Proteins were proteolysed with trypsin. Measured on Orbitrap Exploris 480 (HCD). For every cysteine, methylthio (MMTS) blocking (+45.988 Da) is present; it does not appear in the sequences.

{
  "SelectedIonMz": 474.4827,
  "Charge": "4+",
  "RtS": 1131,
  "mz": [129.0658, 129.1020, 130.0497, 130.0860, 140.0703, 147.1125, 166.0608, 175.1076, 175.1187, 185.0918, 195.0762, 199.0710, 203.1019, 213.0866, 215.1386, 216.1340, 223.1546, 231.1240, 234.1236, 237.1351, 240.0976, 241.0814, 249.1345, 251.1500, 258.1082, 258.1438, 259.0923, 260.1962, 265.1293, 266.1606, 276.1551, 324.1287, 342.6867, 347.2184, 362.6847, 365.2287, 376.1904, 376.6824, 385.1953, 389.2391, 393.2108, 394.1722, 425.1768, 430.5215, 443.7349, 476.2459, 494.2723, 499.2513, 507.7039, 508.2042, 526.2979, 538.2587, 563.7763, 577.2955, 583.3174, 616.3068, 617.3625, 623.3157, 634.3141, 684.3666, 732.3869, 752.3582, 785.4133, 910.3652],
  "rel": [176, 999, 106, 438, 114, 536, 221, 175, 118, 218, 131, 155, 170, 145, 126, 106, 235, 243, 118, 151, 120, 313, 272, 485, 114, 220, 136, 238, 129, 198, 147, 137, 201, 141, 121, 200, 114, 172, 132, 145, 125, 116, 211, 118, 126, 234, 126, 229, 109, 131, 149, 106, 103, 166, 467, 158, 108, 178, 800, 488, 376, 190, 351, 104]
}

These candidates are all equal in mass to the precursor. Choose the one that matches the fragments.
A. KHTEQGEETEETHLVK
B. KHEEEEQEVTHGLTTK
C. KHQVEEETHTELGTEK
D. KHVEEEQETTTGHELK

The peptide is KHVEEEQETTTGHELK (D). b and y ions with a match: 2 for A, 3 for B, 4 for C and 16 for D.

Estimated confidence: almost certain, 99%
Peak annotations: {"y1-H2O": 129.1020, "y1-NH3": 130.0860, "y1": 147.1125, "b2-NH3": 249.1345, "y2": 260.1962, "b2": 266.1606, "int(GHE)": 324.1287, "y6++": 342.6867, "b3-H2O": 347.2184, "b3": 365.2287, "b6++": 376.6824, "y3": 389.2391, "y7++": 393.2108, "int(TGHE)": 425.1768, "y8++": 443.7349, "b4": 494.2723, "y9-H2O++": 499.2513, "y4": 526.2979, "y10-NH3++": 563.7763, "y5": 583.3174, "b5": 623.3157, "y6": 684.3666, "b6": 752.3582, "y7": 785.4133}